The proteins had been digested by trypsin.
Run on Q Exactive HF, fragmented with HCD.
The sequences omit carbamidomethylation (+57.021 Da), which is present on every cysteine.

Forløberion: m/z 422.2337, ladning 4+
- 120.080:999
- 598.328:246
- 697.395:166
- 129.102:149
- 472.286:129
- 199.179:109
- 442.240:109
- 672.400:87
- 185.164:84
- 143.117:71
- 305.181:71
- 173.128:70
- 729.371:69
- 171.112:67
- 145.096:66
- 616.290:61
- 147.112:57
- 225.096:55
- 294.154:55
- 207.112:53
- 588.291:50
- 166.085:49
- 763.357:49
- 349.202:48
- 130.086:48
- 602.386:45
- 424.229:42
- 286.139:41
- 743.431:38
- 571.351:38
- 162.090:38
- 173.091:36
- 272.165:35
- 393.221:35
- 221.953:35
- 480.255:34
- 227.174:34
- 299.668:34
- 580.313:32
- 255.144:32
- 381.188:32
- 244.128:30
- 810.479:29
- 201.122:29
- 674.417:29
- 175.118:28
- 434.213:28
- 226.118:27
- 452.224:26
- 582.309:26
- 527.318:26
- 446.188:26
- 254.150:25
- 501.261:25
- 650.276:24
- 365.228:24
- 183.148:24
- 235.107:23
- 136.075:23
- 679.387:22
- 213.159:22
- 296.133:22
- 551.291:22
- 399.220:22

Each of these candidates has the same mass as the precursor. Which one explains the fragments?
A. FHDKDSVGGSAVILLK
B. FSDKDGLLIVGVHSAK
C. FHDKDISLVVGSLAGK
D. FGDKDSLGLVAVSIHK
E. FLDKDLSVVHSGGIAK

It is B, FSDKDGLLIVGVHSAK. Per candidate, the matched b and y ions number 1 for A, 12 for B, 1 for C, 3 for D and 1 for E.

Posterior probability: 99%
Assignments:
147.112  y1
305.181  y3
442.240  y4
598.328  y6
299.668  y6^2
697.395  y7
349.202  y7^2
810.479  y8
365.228  y11^3
235.107  b2
650.276  b6
763.357  b7
129.102  y1-H2O
130.086  y1-NH3
201.122  y2-NH3
424.229  y4-H2O
580.313  y6-H2O
679.387  y7-H2O
207.112  a2
143.117  GL-CO internal
171.112  GL internal
185.164  IV-CO internal
199.179  LL-CO internal
213.159  IV internal
225.096  HS internal
227.174  LL internal
244.128  DK internal
286.139  DGL internal
294.154  GVH internal
296.133  HSA internal
381.188  GVHS internal
393.221  VGVH internal
399.220  DGLL internal
446.188  SDKD internal
120.080  Imm-F